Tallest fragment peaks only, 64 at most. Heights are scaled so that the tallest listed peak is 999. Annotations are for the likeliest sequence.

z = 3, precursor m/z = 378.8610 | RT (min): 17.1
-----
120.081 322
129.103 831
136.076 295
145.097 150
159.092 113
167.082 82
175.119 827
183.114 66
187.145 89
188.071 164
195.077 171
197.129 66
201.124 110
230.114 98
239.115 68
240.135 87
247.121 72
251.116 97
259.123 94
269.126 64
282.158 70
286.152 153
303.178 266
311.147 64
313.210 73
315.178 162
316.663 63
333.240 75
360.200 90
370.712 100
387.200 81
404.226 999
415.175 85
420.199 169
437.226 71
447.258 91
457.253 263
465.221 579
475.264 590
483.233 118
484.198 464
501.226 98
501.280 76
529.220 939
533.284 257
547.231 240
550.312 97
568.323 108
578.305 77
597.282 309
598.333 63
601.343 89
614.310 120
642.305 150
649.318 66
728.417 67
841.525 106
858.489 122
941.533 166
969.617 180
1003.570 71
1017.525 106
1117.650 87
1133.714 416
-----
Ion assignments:
ion	m/z
y1	175.119
y2	303.178
y3	404.226
y4	475.264
y7	858.489
b4	547.231
y2-NH3	286.152
y3-NH3	387.200
y4-H2O	457.253
y8-CH4SO	941.533
b3-H2O	415.175
b4-CH4SO	483.233
b4-H2O	529.220
b5-H2O	642.305
Leading candidate: EM[+15.9949]RNLATQR
Conf.: secure, 99%
Other candidates: -
PTMs: oxidation on M2
Formula: C44H79N17O16S
Theoretical neutral mass: 1133.5611 Da
Mass error: +0.0 ppm
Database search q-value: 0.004
Observed mass: 1133.561 Da
Residues whose order the peaks leave open: E1-M2, R3-N4

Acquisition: The biological material was derived from Homo sapiens. Proteogenomic study of the MHC class I immunopeptidome of primary non-small cell lung cancer tumors, using sample-specific RNA-seq databases to identify MHC I-associated peptides and classify them as mutated or unmutated tumor antigens. All runs are tumor samples from individual patients, some injected twice, with no treatment or control groups. Sample conditions: material: lung tumor tissue; clinical group: non-small cell lung carcinoma; extract: MHC class I immunoprecipitation (W6/32), eluted peptides. Protease digestion: not performed. The measurements were made on orbitrap.